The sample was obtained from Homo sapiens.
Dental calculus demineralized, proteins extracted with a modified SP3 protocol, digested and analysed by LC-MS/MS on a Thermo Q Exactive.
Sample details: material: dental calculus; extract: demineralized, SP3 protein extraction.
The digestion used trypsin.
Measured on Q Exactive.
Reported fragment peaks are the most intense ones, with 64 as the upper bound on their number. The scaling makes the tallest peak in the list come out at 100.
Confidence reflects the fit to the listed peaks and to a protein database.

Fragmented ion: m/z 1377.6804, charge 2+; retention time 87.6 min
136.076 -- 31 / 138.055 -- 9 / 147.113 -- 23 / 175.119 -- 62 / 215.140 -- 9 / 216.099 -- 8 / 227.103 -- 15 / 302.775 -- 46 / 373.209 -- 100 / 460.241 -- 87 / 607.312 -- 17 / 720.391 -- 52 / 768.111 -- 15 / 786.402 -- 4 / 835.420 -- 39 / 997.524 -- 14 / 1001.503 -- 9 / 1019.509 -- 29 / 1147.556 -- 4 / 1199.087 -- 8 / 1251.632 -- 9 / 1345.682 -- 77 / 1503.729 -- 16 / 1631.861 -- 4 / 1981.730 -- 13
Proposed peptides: {"IEDGFSLKEQLQDM(+15.99)GLVDLFSPEK": "fairly high, 90%"}
Mods: oxidation on M14; Chemical formula: C122H192N28O42S; Mass error: -0.3 ppm; Matched intensity: 70%; Backbone bonds with an ion: 10 of 23; Organism: Homo sapiens; Measured neutral mass: 2753.346 Da; Order not fixed by the main ion series: I1-D3, G4-E9, L11-D13, M14-V17, P22-E23
Ions assigned:
136.076 -- 31 <?> / 138.055 -- 9 <?> / 147.113 -- 23 <y1> / 175.119 -- 62 <?> / 215.140 -- 9 <a2> / 216.099 -- 8 <?> / 227.103 -- 15 <PE internal> / 302.775 -- 46 <?> / 373.209 -- 100 <y3> / 460.241 -- 87 <y4> / 607.312 -- 17 <y5> / 720.391 -- 52 <y6> / 768.111 -- 15 <?> / 786.402 -- 4 <?> / 835.420 -- 39 <y7> / 997.524 -- 14 <?> / 1001.503 -- 9 <b9-H2O> / 1019.509 -- 29 <b9> / 1147.556 -- 4 <b10> / 1199.087 -- 8 <y21^2> / 1251.632 -- 9 <y11> / 1345.682 -- 77 <parent-CH4SO^2> / 1503.729 -- 16 <b13> / 1631.861 -- 4 <?> / 1981.730 -- 13 <?>